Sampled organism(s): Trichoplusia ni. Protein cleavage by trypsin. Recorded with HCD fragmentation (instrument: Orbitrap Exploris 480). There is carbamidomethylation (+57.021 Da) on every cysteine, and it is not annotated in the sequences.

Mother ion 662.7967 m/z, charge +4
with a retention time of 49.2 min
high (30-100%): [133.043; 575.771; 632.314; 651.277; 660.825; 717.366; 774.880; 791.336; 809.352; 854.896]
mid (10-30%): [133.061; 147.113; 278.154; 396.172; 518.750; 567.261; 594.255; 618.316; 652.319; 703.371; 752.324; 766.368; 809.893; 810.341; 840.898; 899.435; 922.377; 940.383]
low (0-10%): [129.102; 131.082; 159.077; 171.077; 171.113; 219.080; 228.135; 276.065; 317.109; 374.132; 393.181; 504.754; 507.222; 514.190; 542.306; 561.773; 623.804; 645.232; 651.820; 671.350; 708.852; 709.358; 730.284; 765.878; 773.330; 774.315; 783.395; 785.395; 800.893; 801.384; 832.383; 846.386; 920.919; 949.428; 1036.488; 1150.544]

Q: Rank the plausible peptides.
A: SRQVAENNHNLGIDCMGTGSNDMK (confident, 99%)

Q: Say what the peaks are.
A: 129.102: y1-H2O, 131.082: internal-GT-CO, 133.043: C(cam) immonium, 147.113: y1, 159.077: internal-GT, 171.113: internal-VA, 228.135: internal-QV, 276.065: internal-DC, 278.154: y2, 317.109: internal-SND, 374.132: internal-GSND, 393.181: y3, 396.172: y8-H2O^2, 507.222: y4, 518.750: b9^2, 542.306: b5, 567.261: b10-NH3^2, 575.771: b10^2, 594.255: y5, 623.804: b11-NH3^2, 632.314: b11^2, 651.277: y6, 651.820: b12-H2O^2, 660.825: b12^2, 671.350: b6, 708.852: b13-NH3^2, 709.358: b13-NH3^2 13C, 717.366: b13^2, 752.324: y7, 765.878: b14-H2O^2, 766.368: b14-NH3^2, 774.880: b14^2, 785.395: b7, 791.336: y8-H2O, 809.352: y8, 846.386: b15-NH3^2, 854.896: b15^2, 899.435: b8, 922.377: y9-H2O, 940.383: y9, 1036.488: b9, 1150.544: b10

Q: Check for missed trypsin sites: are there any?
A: 1 found, after R2.

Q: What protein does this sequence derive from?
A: T-complex protein 1 subunit epsilon (LOC113504153, A0A7E5WP28), residues 480 to 503.

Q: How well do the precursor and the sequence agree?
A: That is an error of +1.5 ppm, since the calculated m/z is 662.7957.